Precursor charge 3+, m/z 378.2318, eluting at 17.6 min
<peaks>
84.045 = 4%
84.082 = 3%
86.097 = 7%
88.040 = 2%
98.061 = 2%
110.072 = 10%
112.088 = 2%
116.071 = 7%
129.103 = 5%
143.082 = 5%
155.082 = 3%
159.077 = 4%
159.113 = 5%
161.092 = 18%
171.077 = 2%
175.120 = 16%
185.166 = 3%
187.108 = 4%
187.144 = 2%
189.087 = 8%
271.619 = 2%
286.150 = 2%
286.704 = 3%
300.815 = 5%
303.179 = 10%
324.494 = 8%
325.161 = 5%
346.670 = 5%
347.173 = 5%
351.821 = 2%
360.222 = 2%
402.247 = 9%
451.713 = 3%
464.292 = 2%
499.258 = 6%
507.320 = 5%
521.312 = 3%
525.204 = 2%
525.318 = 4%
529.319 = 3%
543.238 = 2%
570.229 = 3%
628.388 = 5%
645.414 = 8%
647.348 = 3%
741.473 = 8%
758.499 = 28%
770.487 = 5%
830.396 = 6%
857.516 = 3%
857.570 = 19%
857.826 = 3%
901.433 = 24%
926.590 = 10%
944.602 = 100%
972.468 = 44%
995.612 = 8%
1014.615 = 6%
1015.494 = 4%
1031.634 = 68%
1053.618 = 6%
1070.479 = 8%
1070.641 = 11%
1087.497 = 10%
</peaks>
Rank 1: TSSVIVSRKR (0.99)
Mods: none; Calculated monoisotopic mass: 1131.6724 Da; Precursor error: +1.0 ppm; Share of listed intensity explained: 55%; Bonds covered: 6 of 9; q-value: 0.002; Species: Homo sapiens; Residues whose order the peaks leave open: V6-K9
Peak identities:
<peaks>
84.045 = 4% ?
84.082 = 3% imm K-17
86.097 = 7% imm L/I
88.040 = 2% ?
98.061 = 2% ?
110.072 = 10% ?
112.088 = 2% imm R-17
116.071 = 7% ?
129.103 = 5% ?
143.082 = 5% ?
155.082 = 3% ?
159.077 = 4% ?
159.113 = 5% internal SV-28
161.092 = 18% a2
171.077 = 2% b2-18
175.120 = 16% y1
185.166 = 3% ?
187.108 = 4% internal SV
187.144 = 2% ?
189.087 = 8% b2
271.619 = 2% ?
286.150 = 2% ?
286.704 = 3% ?
300.815 = 5% ?
303.179 = 10% ?
324.494 = 8% ?
325.161 = 5% ?
346.670 = 5% ?
347.173 = 5% ?
351.821 = 2% ?
360.222 = 2% ?
402.247 = 9% ?
451.713 = 3% ?
464.292 = 2% y8-17^2+
499.258 = 6% ?
507.320 = 5% y9-18^2+
521.312 = 3% ?
525.204 = 2% ?
525.318 = 4% ?
529.319 = 3% y4-17
543.238 = 2% ?
570.229 = 3% ?
628.388 = 5% y5-17
645.414 = 8% y5
647.348 = 3% ?
741.473 = 8% y6-17
758.499 = 28% y6
770.487 = 5% ?
830.396 = 6% ?
857.516 = 3% ?
857.570 = 19% y7
857.826 = 3% ?
901.433 = 24% ?
926.590 = 10% y8-18
944.602 = 100% y8
972.468 = 44% ?
995.612 = 8% ?
1014.615 = 6% y9-17
1015.494 = 4% ?
1031.634 = 68% y9
1053.618 = 6% ?
1070.479 = 8% ?
1070.641 = 11% ?
1087.497 = 10% ?
</peaks>

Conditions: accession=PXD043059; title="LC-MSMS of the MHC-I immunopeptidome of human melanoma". The origin of the sample is Homo sapiens. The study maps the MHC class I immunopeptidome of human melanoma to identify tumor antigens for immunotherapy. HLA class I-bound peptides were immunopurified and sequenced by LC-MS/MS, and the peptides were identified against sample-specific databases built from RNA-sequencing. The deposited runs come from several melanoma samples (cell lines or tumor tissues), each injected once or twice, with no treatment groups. The sample: extract: MHC class I immunoprecipitated peptides. The workflow contained no protease digestion step. The instrument used was orbitrap.